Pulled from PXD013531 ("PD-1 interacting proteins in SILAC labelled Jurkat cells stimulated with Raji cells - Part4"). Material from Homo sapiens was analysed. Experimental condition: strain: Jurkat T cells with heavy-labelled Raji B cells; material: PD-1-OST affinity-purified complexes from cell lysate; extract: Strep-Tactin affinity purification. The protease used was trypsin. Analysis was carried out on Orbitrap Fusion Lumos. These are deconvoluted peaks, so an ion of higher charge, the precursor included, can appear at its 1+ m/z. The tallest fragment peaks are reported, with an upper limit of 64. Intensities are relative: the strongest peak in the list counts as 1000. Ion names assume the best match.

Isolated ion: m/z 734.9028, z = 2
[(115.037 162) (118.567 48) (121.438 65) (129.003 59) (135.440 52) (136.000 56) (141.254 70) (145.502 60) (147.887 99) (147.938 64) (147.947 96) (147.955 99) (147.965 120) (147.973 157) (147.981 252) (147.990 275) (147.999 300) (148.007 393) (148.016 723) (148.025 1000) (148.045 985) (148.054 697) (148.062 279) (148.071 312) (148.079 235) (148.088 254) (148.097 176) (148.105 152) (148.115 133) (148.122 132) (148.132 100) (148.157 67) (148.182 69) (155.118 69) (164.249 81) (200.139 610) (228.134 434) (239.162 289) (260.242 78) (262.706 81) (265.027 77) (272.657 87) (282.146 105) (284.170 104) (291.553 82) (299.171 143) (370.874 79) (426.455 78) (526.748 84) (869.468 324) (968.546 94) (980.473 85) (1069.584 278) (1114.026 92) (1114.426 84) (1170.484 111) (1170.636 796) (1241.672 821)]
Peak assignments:
mz,ion
200.139,a2
228.134,b2
282.146,b3-NH3
284.170,y2
299.171,b3
869.468,y7
968.546,y8
1069.584,y9
1170.636,y10
1241.672,y11
Interpretation: NLATTVTEEILEK[Label:13C(6)15N(2)] 99%
Elemental formula: C57[13C]6H109N13[15N]2O24
Calculated mass: 1467.7912 Da
Bonds covered: 6 of 12
Protein: Heterogeneous nuclear ribonucleoprotein R (HNRNPR, O43390)
Position in protein: 347-359
Organism: Homo sapiens
Residues the ladder does not order: N1-L2, T7-L11, E12-K13